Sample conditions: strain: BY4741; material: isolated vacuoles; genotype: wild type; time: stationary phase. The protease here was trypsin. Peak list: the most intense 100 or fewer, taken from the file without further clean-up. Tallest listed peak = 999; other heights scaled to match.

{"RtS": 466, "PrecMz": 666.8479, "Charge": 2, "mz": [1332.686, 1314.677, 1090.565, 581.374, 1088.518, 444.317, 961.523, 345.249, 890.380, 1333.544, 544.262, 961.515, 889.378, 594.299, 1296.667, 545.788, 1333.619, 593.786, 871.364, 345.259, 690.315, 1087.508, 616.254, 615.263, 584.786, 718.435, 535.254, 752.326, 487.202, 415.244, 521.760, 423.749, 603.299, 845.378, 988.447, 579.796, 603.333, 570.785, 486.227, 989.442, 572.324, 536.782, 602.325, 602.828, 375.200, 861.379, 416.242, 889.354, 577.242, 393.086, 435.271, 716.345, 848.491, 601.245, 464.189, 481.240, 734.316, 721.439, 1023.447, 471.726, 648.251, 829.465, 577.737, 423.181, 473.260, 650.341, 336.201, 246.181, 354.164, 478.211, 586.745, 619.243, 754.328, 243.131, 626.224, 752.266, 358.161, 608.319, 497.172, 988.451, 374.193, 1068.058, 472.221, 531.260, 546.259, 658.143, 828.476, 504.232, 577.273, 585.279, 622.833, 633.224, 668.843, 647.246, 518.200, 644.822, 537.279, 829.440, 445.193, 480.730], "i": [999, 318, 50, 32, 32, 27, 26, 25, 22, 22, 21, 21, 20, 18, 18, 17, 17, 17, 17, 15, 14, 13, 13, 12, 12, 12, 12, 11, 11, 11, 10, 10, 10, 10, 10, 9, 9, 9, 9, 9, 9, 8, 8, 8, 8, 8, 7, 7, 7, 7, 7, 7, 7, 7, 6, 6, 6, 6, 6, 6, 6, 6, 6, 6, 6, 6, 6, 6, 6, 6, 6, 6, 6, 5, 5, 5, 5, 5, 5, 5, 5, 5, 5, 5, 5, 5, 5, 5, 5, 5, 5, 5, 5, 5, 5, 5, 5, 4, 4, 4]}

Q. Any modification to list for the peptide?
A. No modifications to list.

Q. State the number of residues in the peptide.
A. Number of residues: 11.

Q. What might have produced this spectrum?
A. ELEDQHHVVVK
Estimated probability: 0.99

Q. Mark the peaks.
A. b2 (243.131), y2 (246.181), y3 (345.249), b3-H2O (354.164), y7-NH3++ (415.244), y7++ (423.749), y4 (444.317), b7++ (445.193), b4 (487.202), b9-H2O++ (535.254), y9-H2O++ (536.782), y9-H2O++ isotope (537.279), b9++ (544.262), y9++ (545.788), y5 (581.374), b10-H2O++ (584.786), b10-NH3++ (585.279), b10++ (593.786), y10++ (602.325), y10++ isotope (602.828), y10++ 2nd isotope (603.333), b5 (615.263), y6 (718.435), b6-H2O (734.316), b6 (752.326), y7-NH3 (829.465), a7 (861.379), b7-H2O (871.364), b7 (889.378), b7 isotope (890.380), y8 (961.523), b8 (988.447), b8 isotope (989.442), b9 (1087.508), y9 (1090.565), parent (1332.686)
Probable second peptide in the scan: YM[Oxidation]EGFSNNNNK, 2+, precursor 667.28. Ions: y3 (375.200), b4 (497.172), y6 (690.315), y9 (1023.447)